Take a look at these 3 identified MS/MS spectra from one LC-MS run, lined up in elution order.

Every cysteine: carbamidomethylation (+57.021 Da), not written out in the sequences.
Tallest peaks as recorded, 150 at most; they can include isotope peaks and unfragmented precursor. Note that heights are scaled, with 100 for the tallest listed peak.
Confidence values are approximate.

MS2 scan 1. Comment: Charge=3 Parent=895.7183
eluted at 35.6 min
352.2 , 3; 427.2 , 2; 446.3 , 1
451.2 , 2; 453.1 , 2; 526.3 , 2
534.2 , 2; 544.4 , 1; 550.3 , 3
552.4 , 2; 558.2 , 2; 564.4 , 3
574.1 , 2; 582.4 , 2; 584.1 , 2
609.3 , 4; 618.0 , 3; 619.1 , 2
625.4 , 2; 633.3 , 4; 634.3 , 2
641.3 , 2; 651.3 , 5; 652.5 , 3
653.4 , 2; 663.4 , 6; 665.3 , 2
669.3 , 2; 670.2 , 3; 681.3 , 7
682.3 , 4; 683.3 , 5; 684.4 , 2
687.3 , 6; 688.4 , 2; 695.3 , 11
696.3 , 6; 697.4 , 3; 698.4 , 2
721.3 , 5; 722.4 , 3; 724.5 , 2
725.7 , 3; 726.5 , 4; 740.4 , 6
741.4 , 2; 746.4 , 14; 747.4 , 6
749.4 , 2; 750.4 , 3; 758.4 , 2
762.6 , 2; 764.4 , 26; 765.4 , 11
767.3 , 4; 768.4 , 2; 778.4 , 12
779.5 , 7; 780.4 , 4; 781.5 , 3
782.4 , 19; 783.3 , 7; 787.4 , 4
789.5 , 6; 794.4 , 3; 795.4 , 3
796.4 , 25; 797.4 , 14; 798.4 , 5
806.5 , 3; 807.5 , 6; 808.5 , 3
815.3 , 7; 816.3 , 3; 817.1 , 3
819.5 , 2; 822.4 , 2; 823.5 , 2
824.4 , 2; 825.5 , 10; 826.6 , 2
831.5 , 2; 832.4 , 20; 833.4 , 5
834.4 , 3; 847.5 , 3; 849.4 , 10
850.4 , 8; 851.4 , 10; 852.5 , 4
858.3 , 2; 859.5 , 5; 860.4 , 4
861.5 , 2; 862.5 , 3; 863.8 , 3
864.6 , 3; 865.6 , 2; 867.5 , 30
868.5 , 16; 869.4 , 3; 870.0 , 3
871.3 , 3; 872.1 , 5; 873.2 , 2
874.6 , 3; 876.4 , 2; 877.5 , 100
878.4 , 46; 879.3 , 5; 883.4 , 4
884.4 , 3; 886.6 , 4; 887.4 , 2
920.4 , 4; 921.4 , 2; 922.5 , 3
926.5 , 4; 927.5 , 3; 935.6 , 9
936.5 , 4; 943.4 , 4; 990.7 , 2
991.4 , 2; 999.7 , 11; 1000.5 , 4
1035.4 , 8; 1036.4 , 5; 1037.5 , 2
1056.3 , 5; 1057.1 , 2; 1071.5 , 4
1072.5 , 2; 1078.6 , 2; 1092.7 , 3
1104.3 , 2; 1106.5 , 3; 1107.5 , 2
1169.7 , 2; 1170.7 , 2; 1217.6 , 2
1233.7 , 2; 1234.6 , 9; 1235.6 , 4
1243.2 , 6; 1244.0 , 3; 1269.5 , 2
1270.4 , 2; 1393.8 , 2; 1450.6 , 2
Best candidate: SDNEQLQQQYSEQADAQDQMEAK selected as M+1 [near certain, 98%]
Fragment matches: {"721.3": "y6", "849.4": "y7", "920.4": "y8", "1035.4": "y9", "1106.5": "y10", "935.6": "y16++", "999.7": "y17++", "687.3": "b6", "815.3": "b7", "943.4": "b8", "1071.5": "b9", "825.5": "b14++", "832.4": "y7-NH3", "670.2": "b6-NH3", "1234.6": "y11 or b10", "688.4": "b6 isotope", "722.4": "y6 isotope", "816.3": "b7 isotope", "833.4": "y7-NH3 isotope", "921.4": "y8 isotope", "1036.4": "y9 isotope", "1072.5": "b9 isotope", "1107.5": "y10 isotope"}

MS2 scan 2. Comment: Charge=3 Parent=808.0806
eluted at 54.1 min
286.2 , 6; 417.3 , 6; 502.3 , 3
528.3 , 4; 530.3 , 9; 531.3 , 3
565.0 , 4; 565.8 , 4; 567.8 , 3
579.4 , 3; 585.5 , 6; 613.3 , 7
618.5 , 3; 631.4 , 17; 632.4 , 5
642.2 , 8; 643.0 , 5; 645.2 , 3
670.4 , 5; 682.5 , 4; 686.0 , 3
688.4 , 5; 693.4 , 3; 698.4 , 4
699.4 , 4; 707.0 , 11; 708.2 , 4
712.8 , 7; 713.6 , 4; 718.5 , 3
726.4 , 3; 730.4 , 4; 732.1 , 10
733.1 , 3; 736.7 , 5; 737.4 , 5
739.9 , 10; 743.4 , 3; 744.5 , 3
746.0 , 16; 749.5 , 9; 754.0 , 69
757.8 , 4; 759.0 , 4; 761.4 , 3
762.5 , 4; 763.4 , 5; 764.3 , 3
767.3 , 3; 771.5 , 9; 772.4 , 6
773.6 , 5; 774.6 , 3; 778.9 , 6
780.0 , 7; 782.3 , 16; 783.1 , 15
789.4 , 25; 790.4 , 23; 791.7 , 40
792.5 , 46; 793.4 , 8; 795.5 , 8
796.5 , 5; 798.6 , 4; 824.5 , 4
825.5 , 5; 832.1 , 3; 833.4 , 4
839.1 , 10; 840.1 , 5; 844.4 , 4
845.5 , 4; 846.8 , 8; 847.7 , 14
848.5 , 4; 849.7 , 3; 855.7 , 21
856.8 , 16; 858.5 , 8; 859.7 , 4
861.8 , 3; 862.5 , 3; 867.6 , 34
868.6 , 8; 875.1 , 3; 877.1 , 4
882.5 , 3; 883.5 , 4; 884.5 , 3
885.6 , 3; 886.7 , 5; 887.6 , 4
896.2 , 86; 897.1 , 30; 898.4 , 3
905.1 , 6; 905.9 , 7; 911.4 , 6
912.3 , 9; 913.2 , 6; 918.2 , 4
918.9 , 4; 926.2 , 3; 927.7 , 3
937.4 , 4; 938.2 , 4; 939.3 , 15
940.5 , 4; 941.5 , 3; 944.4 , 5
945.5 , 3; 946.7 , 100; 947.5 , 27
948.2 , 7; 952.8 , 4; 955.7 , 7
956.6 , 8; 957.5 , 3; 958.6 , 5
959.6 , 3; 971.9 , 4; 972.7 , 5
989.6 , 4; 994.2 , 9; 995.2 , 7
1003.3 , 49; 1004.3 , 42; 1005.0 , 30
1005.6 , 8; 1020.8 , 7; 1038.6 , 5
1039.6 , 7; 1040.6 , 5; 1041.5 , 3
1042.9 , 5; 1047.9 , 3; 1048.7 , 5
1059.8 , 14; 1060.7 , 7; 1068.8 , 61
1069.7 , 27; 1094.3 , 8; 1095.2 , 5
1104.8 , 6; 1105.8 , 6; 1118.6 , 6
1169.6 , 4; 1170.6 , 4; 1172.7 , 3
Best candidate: DAVMLTGGLTVQTDTFHNVVFR selected as M+1 [near certain, 99%]
Fragment matches: {"771.5": "y6", "732.1": "y12++", "782.3": "y13++", "839.1": "y14++", "867.6": "y15++", "896.2": "y16++", "946.7": "y17++", "1003.3": "y18++", "1068.8": "y19++", "746.0": "y20+++", "286.2": "b3", "417.3": "b4", "530.3": "b5", "688.4": "b7", "858.5": "b9", "994.2": "y18-H2O++", "631.4": "b6 or y17+++", "531.3": "b5 isotope", "772.4": "y6 isotope", "859.7": "b9 isotope"}

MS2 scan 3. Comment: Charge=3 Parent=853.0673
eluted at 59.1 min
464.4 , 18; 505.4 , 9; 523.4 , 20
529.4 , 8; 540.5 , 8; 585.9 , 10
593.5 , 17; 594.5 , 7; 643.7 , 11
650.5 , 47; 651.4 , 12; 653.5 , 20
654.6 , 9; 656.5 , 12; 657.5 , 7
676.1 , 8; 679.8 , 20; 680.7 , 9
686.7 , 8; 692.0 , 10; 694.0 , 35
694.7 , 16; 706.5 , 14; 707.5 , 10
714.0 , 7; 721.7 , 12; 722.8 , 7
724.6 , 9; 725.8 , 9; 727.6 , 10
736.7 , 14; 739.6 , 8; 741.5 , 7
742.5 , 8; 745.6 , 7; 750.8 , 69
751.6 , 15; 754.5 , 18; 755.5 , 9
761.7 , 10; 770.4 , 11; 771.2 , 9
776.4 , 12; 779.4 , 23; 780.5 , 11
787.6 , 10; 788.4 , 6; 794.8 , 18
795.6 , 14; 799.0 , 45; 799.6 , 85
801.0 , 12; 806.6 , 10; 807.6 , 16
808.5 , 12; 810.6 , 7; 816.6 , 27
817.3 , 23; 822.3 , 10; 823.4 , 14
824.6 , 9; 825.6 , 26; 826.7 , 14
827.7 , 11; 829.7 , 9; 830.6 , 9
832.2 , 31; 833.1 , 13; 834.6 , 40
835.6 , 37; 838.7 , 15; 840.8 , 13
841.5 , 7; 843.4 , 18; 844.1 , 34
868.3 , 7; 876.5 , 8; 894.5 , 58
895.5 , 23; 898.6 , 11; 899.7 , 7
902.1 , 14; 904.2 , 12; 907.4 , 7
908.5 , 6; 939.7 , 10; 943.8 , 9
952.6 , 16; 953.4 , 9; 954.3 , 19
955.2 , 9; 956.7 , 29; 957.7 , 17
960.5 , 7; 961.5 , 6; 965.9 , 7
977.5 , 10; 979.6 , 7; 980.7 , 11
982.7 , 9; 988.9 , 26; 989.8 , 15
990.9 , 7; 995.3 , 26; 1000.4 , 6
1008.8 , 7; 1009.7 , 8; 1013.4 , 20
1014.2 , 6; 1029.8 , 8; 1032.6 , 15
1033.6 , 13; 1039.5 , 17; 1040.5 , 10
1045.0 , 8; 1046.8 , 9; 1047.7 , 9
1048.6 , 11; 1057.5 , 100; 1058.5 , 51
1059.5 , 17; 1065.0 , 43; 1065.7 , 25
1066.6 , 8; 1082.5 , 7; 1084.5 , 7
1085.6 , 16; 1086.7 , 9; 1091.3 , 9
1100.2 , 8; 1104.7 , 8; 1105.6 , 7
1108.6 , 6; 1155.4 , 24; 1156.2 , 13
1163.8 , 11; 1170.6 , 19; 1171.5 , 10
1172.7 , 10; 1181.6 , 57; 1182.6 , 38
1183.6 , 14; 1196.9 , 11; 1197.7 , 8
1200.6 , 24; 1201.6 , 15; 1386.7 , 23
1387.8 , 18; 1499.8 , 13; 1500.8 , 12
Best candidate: VLQAQLTAMEDWLYDEGEDTTK selected as M+1 [near certain, 99%]
Fragment matches: {"464.4": "y4", "593.5": "y5", "650.5": "y6", "779.4": "y7", "894.5": "y8", "1057.5": "y9", "529.4": "y9++", "1170.6": "y10", "801.0": "y13++", "902.1": "y15++", "952.6": "y16++", "1108.6": "y19++", "540.5": "b5", "653.5": "b6", "754.5": "b7", "825.6": "b8", "956.7": "b9", "1085.6": "b10", "1200.6": "b11", "1386.7": "b12", "694.0": "b12++", "1499.8": "b13", "750.8": "b13++", "832.2": "b14++", "954.3": "b16++", "982.7": "b17++", "1104.7": "b19++", "1155.4": "b20++", "876.5": "y8-H2O", "1039.5": "y9-H2O", "523.4": "b5-NH3", "807.6": "b8-H2O", "741.5": "b13-H2O++", "594.5": "y5 isotope", "651.4": "y6 isotope", "654.6": "b6 isotope", "755.5": "b7 isotope", "780.5": "y7 isotope", "826.7": "b8 isotope", "895.5": "y8 isotope", "957.7": "b9 isotope", "1058.5": "y9 isotope", "1086.7": "b10 isotope", "1171.5": "y10 isotope", "1201.6": "b11 isotope", "1387.8": "b12 isotope", "1500.8": "b13 isotope"}

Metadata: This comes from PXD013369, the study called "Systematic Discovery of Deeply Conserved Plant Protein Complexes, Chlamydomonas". Species sampled: Chlamydomonas reinhardtii. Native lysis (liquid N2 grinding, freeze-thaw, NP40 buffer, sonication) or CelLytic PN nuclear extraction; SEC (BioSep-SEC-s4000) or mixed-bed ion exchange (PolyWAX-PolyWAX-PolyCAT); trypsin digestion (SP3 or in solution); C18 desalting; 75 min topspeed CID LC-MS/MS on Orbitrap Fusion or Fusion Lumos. Conditions of this sample: run type: fraction series; material: whole cells; fraction: 50. Digested with trypsin. Peptide fragmentation: CID. Fragment masses are of low resolution, good to about 0.5 m/z.